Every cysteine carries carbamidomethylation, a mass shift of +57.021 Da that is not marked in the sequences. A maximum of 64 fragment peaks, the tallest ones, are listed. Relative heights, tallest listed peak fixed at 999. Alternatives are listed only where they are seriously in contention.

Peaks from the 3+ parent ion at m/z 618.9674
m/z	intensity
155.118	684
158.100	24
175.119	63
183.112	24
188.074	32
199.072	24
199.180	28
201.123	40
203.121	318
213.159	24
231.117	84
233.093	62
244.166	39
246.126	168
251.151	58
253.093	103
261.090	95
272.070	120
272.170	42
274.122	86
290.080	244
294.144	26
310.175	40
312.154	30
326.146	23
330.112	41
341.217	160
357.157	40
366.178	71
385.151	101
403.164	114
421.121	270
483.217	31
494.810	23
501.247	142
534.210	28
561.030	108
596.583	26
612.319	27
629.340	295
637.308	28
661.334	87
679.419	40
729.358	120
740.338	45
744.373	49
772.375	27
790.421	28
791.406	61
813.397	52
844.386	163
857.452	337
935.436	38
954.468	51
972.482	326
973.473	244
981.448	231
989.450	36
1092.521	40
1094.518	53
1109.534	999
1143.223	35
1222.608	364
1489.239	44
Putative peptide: IMDCIIHDIDRYYK
Confidence: 99%
Modifications: only the fixed ones
Theoretical neutral mass: 1853.8804 Da
Precursor error: -0.0 ppm
Matched intensity: 35%
Bonds covered: 7 of 13
Measured neutral mass: 1853.880 Da
Order taken from the database: I1-I5, R11-Y12, Y13-K14
Peaks accounted for:
155.118	684	?
158.100	24	?
175.119	63	?
183.112	24	?
188.074	32	?
199.072	24	?
199.180	28	?
201.123	40	?
203.121	318	?
213.159	24	?
231.117	84	?
233.093	62	?
244.166	39	?
246.126	168	?
251.151	58	?
253.093	103	?
261.090	95	?
272.070	120	?
272.170	42	?
274.122	86	?
290.080	244	?
294.144	26	?
310.175	40	y2
312.154	30	?
326.146	23	?
330.112	41	?
341.217	160	?
357.157	40	?
366.178	71	internal-IHD
385.151	101	?
403.164	114	?
421.121	270	?
483.217	31	?
494.810	23	?
501.247	142	?
534.210	28	?
561.030	108	?
596.583	26	?
612.319	27	y4-NH3
629.340	295	y4
637.308	28	?
661.334	87	?
679.419	40	?
729.358	120	?
740.338	45	?
744.373	49	y5
772.375	27	?
790.421	28	?
791.406	61	?
813.397	52	?
844.386	163	?
857.452	337	y6
935.436	38	?
954.468	51	y7-H2O
972.482	326	y7
973.473	244	?
981.448	231	?
989.450	36	?
1092.521	40	y8-NH3
1094.518	53	?
1109.534	999	y8
1143.223	35	?
1222.608	364	y9
1489.239	44	?

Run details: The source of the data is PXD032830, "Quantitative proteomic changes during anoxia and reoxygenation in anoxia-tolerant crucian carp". Recorded for this sample: organism: Carassius carassius. Proteolytic enzyme: trypsin. MS/MS acquired on Q Exactive.